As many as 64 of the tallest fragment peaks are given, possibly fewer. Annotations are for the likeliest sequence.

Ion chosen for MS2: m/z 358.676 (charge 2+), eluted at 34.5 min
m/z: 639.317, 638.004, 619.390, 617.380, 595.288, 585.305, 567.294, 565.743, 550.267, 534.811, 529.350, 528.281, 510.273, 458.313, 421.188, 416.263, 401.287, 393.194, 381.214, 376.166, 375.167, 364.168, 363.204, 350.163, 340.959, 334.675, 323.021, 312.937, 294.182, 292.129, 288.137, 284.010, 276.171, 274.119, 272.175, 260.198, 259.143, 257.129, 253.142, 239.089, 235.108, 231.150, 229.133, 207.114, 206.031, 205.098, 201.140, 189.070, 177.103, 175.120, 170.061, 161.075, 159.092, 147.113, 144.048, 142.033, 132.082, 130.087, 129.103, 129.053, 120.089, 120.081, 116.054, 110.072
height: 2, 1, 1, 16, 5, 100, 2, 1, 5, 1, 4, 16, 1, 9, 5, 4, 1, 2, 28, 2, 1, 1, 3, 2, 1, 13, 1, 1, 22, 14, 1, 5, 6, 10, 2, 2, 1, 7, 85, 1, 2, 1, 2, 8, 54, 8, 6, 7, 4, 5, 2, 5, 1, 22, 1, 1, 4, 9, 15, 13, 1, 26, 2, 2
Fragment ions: 585.305 [y5]; 381.214 [y3]; 120.081 [Imm-F]; 294.182 [y2]; 147.113 [y1]; 528.281 [y4]; 129.103 [y1-18]; 292.129 [int. GFS]; 274.119 [int. GFS-18]; 130.087 [y1-17]; 207.114 [int. FS-28]; 205.098 [int. GF]; 189.070 [b2]; 276.171 [y2-18]; 161.075 [a2]; 177.103 [int. GF-28]; 363.204 [y3-18]; 235.108 [int. FS]; 567.294 [y5-18]; 350.163 [precursor-17(2+)]; 510.273 [y4-18]
Ranking:
1. MGFSFK	99%
Elemental formula: C34H49N7O8S
Bonds covered: 5 of 5
Measured neutral mass: 715.337 Da

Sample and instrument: The analysed material came from Homo sapiens. Digestion protease: trypsin. The peptide ions were fragmented by HCD.